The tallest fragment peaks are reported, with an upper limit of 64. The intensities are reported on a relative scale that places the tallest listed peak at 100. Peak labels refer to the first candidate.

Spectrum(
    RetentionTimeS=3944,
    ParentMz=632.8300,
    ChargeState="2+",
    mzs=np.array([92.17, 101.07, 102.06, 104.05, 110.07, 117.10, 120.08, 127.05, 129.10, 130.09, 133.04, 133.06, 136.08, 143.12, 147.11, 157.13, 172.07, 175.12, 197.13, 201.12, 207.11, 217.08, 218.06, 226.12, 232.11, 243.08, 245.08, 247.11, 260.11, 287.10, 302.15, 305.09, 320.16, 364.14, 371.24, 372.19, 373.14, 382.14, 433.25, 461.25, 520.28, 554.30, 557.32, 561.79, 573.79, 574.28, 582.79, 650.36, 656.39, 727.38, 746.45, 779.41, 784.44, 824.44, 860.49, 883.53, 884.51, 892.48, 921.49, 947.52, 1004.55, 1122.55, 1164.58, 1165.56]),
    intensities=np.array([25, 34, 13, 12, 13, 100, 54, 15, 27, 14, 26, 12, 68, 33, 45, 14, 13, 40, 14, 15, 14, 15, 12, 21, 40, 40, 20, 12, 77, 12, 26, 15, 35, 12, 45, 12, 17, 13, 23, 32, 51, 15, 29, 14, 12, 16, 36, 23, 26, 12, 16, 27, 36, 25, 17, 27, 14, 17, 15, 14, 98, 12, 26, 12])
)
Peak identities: imm. Q (101.07), imm. M (104.05), imm. F (120.08), y1 (175.12), a2 (207.11), b3-H2O (364.14), y3 (371.24), b3 (382.14), y4 (557.32), y5 (656.39)
Possible identities:
* FSM[Oxidation]VQVWPVR [very strong, 99%]
Modified residues: oxidation on M3 | Monoisotopic mass: 1263.6434 Da | Mass error: +1.6 ppm | Share of listed intensity explained: 17% | Backbone bonds with an ion: 5 of 9 | From protein: V-type proton ATPase catalytic subunit A (Atp6v1a, P50516) | Residues: 203-212 | Measured neutral mass: 1263.645 Da | Stretches of unproven order: F1-M3, V4-Q5, P8-V9

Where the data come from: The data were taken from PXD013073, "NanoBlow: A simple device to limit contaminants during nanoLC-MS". Sample origin: Mus musculus. Proteins were cut into peptides with trypsin. Peptides were fragmented with HCD and the spectra were recorded on Q Exactive.